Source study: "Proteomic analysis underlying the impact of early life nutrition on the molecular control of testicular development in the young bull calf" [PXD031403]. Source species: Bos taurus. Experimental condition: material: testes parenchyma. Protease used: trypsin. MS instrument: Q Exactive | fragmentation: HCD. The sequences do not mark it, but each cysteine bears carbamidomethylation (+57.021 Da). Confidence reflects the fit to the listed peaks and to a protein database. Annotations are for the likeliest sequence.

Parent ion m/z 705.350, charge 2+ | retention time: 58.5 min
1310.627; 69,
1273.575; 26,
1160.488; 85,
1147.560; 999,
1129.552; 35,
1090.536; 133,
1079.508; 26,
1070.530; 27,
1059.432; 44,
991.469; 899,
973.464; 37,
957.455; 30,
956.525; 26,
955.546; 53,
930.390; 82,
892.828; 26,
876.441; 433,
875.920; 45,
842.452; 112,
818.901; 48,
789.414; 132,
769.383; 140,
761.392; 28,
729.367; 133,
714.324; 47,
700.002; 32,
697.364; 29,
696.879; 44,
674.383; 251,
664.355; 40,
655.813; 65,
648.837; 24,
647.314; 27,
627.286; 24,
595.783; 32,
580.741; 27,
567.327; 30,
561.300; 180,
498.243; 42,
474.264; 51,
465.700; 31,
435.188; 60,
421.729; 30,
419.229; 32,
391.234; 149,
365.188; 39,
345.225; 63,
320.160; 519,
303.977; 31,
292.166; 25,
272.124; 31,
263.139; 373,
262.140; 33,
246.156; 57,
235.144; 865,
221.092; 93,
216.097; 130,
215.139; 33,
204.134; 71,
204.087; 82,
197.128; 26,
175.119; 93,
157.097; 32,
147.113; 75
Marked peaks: GV internal 157.097, y1 175.119, YG internal 221.092, a2 235.144, y2 246.156, b2 263.139, GVD internal 272.124, a3 292.166, b3 320.160, y3 345.225, a4 391.234, b4 419.229, YGVD internal 435.188, y4 474.264, y5 561.300, y12^2 655.813, y6 674.383, y7 789.414, y8 876.441, y9-H2O 973.464, y9 991.469, y10 1090.536, y11-H2O 1129.552, y11 1147.560, y12 1310.627
Match: VYGVDSDLSEVAR
Est. probability: 0.99
Mods: none | Calculated monoisotopic mass: 1408.6834 Da | Bonds covered: 12 of 12 | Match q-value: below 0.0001 | Source protein: Diphosphomevalonate decarboxylase (MVD, Q0P570) | Residues whose order the peaks leave open: none
Looks chimeric with: RPEFQALLTESESEHGER/3 at m/z 705.68, with y4 498.243, y5 627.286, b6 729.367, b7 842.452, y8 930.390, y9 1059.432, y10 1160.488